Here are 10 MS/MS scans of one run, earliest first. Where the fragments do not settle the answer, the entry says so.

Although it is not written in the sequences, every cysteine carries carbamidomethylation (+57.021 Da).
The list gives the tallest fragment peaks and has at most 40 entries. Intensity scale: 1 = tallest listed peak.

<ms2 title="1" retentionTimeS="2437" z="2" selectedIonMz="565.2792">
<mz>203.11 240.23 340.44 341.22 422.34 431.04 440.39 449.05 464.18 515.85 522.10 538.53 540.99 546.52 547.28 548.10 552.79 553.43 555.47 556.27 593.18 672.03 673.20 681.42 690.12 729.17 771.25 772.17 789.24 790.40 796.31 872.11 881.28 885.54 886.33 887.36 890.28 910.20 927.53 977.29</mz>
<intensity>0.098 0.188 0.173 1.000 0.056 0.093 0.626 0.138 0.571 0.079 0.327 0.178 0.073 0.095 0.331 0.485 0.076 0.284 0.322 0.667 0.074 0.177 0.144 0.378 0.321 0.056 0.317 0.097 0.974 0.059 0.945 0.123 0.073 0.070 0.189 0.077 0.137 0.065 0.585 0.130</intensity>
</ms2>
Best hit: SDMDQIVTSK(+6) [99%]
Molecular formula: C39[13C]6H78N12O19S
Intensity explained: 75%
Backbone bonds with an ion: 9 of 9
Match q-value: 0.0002
Protein: Protein Niban 1 (Niban1, Q3UW53)
Order not shown by the fragments: none
Assignments: 240.23: y2, 341.22: y3, 440.39: y4, 553.43: y5, 681.42: y6, 796.31: y7, 927.53: y8, 464.18: y8++, 522.10: y9++, 203.11: b2, 449.05: b4, 690.12: b6, 789.24: b7, 890.28: b8, 977.29: b9, 422.34: y4-H2O, 431.04: b4-H2O, 672.03: b6-H2O, 771.25: b7-H2O, 556.27: prec-H2O++, 772.17: b7-H2O 13C, 790.40: b7 13C

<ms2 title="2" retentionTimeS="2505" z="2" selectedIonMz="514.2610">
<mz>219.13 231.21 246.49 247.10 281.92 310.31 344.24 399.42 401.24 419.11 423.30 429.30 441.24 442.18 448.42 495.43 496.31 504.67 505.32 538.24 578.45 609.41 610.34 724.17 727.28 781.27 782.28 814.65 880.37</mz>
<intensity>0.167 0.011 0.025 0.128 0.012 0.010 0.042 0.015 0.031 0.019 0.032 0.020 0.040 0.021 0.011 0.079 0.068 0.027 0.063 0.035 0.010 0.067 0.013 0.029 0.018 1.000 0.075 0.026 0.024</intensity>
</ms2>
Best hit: FVGDADLER(+6) [99%]
Molecular formula: C38[13C]6H68N12O16
Intensity explained: 79%
Backbone bonds with an ion: 6 of 8
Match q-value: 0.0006
Order not shown by the fragments: L7-R9
Assignments: 423.30: y3, 538.24: y4, 609.41: y5, 724.17: y6, 781.27: y7, 880.37: y8, 247.10: b2, 419.11: b4, 401.24: b4-H2O, 219.13: a2, 505.32: prec-H2O++, 610.34: y5 13C, 782.28: y7 13C

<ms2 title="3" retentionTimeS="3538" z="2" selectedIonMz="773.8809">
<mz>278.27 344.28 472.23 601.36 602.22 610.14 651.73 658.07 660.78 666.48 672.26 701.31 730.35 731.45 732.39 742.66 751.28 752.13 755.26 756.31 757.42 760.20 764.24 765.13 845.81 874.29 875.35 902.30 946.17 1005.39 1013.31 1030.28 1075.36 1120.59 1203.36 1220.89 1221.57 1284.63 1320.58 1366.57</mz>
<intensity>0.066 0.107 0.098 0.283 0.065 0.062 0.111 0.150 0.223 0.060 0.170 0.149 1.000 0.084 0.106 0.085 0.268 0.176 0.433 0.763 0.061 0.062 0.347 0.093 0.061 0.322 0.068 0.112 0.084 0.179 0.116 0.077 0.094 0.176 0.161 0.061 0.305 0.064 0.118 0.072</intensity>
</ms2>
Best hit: LLVTDMSDAEQYR(+6) [99%]
Molecular formula: C59[13C]6H105N17O24S
Intensity explained: 37%
Backbone bonds with an ion: 11 of 12
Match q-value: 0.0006
Protein: Histone acetyltransferase type B catalytic subunit (Hat1, Q8BY71)
Order not shown by the fragments: none
Assignments: 344.28: y2, 472.23: y3, 601.36: y4, 672.26: y5, 874.29: y7, 1005.39: y8, 1120.59: y9, 1221.57: y10, 1320.58: y11, 660.78: y11++, 760.20: b7, 1075.36: b10, 1366.57: b12, 651.73: y11-H2O++, 732.39: a7, 1203.36: b11 or y10-H2O, 602.22: y4 13C

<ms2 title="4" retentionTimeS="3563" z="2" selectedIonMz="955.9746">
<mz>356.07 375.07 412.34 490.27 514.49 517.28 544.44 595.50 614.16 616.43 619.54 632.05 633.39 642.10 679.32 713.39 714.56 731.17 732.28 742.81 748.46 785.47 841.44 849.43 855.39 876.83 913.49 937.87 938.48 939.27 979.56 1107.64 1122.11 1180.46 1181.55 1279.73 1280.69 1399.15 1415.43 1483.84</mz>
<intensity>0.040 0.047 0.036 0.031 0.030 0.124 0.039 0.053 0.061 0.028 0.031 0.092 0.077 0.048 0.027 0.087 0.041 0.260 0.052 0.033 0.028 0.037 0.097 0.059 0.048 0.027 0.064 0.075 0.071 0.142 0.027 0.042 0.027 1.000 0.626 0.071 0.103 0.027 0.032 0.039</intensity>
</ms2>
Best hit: AAVDAGFVPNDMQVGQTGK(+6) [90%]
Molecular formula: C75[13C]6H129N23O28S
Intensity explained: 59%
Backbone bonds with an ion: 4 of 18
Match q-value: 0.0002
Protein: Electron transfer flavoprotein subunit alpha, mitochondrial (Etfa, Q99LC5)
Order not shown by the fragments: A1-A5, G6-F7, P9-Q13, V14-K19
Assignments: 595.50: y6, 1180.46: y11, 1279.73: y12, 1483.84: y14, 731.17: b8, 614.16: b7-H2O, 713.39: b8-H2O, 714.56: b8-H2O 13C, 732.28: b8 13C, 1181.55: y11 13C

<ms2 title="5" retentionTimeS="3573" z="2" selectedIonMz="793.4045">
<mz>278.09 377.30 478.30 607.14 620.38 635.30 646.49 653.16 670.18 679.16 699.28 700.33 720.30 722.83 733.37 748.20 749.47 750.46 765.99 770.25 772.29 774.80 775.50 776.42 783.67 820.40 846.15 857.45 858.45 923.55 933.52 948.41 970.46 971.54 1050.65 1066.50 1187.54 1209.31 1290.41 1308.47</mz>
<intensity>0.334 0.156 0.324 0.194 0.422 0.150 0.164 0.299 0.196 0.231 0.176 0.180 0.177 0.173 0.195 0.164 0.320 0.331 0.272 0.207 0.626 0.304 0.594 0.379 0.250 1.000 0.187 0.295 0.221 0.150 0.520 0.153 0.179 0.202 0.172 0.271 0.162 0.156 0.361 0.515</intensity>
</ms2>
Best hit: VECTYISIDQVPR(+6) [99%]
Molecular formula: C62[13C]6H110N18O23S
Intensity explained: 34%
Backbone bonds with an ion: 6 of 12
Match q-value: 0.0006
Protein: Secernin-1 (Scrn1, Q9CZC8)
Order not shown by the fragments: V1-Y5, D9-Q10, P12-R13
Assignments: 278.09: y2, 377.30: y3, 620.38: y5, 733.37: y6, 820.40: y7, 933.52: y8, 653.16: b5, 1308.47: b11, 635.30: b5-H2O, 748.20: b6-H2O, 948.41: b8-H2O

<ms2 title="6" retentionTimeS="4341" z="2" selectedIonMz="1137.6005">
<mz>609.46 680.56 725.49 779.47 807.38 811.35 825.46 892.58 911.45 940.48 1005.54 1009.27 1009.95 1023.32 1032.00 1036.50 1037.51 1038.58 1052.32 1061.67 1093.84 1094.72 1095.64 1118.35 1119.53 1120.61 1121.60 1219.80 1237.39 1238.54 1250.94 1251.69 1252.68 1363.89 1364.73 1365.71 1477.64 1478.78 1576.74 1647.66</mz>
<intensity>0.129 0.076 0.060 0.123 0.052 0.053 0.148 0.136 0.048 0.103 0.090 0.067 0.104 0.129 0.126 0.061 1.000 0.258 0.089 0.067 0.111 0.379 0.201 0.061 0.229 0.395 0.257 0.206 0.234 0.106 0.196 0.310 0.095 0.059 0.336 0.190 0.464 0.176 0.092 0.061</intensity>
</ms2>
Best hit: LVGQGATAVLLDVPDSEGEAQAK(+6) [90%]
Molecular formula: C91[13C]6H162N26O36
Intensity explained: 71%
Backbone bonds with an ion: 8 of 22
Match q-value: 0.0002
Protein: 3-hydroxyacyl-CoA dehydrogenase type-2 (Hsd17b10, A2AFQ2)
Order not shown by the fragments: L1-V2, G3-A8, D12-V13, S16-K23
Assignments: 825.46: y8, 940.48: y9, 1037.51: y10, 1251.69: y12, 1364.73: y13, 1477.64: y14, 1576.74: y15, 1032.00: y21++, 807.38: y8-H2O, 1119.53: y11-NH3, 680.56: b8-H2O, 779.47: b9-H2O, 892.58: b10-H2O, 1005.54: b11-H2O, 1120.61: b12-H2O, 1219.80: b13-H2O, 609.46: y6 or b7-H2O, 1038.58: y10 13C, 1121.60: b12-H2O 13C, 1252.68: y12 13C, 1365.71: y13 13C, 1478.78: y14 13C

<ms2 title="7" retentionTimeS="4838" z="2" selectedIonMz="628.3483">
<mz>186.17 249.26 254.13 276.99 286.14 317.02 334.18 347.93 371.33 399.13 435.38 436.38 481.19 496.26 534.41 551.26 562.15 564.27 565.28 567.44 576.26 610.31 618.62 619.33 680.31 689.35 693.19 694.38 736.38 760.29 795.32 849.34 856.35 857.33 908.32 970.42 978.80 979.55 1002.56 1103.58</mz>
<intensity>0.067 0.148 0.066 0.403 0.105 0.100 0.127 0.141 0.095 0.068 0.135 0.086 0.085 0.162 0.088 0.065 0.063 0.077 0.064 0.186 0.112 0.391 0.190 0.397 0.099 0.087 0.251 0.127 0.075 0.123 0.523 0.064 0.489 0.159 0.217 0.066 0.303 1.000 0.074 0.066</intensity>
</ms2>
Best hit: FEALDLAELTK(+6) [99%]
Molecular formula: C51[13C]6H92N12O19
Intensity explained: 54%
Backbone bonds with an ion: 8 of 10
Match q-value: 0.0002
Protein: FUN14 domain-containing protein 2 (Fundc2, Q9D6K8)
Order not shown by the fragments: F1-E2, E8-L9
Assignments: 254.13: y2, 496.26: y4, 567.44: y5, 680.31: y6, 795.32: y7, 908.32: y8, 979.55: y9, 276.99: b2, 347.93: b3, 576.26: b5, 689.35: b6, 760.29: b7, 1002.56: b9, 1103.58: b10, 481.19: y9-H2O++, 249.26: a2, 619.33: prec-H2O++

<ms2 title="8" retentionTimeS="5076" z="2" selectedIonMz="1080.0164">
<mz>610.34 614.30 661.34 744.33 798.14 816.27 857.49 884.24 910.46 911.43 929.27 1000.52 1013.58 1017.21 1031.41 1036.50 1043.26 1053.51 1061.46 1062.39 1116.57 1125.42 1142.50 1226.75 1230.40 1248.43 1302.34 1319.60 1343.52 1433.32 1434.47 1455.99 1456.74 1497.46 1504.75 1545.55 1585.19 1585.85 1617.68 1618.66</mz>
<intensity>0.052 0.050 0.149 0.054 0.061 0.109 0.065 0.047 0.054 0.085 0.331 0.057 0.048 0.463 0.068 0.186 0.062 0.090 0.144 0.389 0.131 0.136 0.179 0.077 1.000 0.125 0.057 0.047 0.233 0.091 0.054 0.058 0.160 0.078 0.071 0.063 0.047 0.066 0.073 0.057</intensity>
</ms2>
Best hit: GQCDLELINVCNENSLFK(+6) [90%]
Molecular formula: C84[13C]6H145N25O32S2
Intensity explained: 61%
Backbone bonds with an ion: 8 of 17
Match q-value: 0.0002
Order not shown by the fragments: G1-L5, N12-E13, N14-K18
Assignments: 614.30: y5, 857.49: y7, 1017.21: y8, 1116.57: y9, 1230.40: y10, 1343.52: y11, 1456.74: y12, 1585.85: y13, 816.27: b7, 929.27: b8, 1043.26: b9, 1142.50: b10, 1302.34: b11, 1545.55: b13, 798.14: b7-H2O, 911.43: b8-H2O, 1125.42: b10-NH3

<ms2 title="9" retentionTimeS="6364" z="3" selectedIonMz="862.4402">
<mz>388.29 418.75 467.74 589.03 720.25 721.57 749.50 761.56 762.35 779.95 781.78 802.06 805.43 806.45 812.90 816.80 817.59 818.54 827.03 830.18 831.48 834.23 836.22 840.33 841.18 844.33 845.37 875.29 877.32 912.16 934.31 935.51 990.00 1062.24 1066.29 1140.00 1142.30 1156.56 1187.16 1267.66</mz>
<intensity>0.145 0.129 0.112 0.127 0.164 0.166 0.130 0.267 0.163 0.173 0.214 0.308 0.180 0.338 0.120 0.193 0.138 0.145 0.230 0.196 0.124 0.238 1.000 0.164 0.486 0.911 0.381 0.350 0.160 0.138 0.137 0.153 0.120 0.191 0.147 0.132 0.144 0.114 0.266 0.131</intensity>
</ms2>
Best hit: VLPAQATEYAFAFIQVPQDEDAR(+6) [60%]
Assignments: 836.22: y7, 418.75: y7++, 935.51: y8, 589.03: y10++, 1187.16: y21++, 875.29: b16++

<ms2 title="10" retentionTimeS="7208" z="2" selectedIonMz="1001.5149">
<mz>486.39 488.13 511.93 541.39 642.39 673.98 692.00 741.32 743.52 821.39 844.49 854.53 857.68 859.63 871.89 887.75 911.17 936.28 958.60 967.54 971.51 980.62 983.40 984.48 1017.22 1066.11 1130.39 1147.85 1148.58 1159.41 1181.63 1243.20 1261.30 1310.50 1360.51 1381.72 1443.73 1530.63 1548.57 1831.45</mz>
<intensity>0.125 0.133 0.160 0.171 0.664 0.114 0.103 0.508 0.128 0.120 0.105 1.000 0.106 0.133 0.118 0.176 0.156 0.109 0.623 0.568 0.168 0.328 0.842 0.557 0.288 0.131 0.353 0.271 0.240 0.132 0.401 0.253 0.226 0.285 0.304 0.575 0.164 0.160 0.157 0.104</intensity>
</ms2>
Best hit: EMSCIAEDVIIVTSSLTK(+6) [99%]
Molecular formula: C78[13C]6H146N20O31S2
Intensity explained: 57%
Backbone bonds with an ion: 11 of 17
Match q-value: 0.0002
Protein: Coatomer subunit gamma-1 (Copg1, Q9QZE5)
Order not shown by the fragments: E1-M2, S3-I5, S15-K18
Assignments: 541.39: y5, 642.39: y6, 741.32: y7, 854.53: y8, 967.54: y9, 1181.63: y11, 1310.50: y12, 1381.72: y13, 871.89: y16++, 821.39: b7, 936.28: b8, 1148.58: b10, 1261.30: b11, 1360.51: b12, 1548.57: b14, 1017.22: b9-H2O, 1130.39: b10-H2O, 1443.73: b13-H2O, 1530.63: b14-H2O

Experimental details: Source organism: Mus musculus. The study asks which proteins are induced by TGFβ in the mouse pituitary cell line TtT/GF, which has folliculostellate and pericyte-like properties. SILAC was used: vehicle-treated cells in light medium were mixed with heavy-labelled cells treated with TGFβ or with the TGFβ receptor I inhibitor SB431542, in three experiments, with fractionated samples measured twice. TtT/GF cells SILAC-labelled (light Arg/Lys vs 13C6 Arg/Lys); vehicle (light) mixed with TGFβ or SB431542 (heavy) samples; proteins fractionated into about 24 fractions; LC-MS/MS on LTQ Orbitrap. Enzyme: trypsin. Spectrometer: LTQ Orbitrap. The fragment scans are low resolution (about ±0.5 m/z).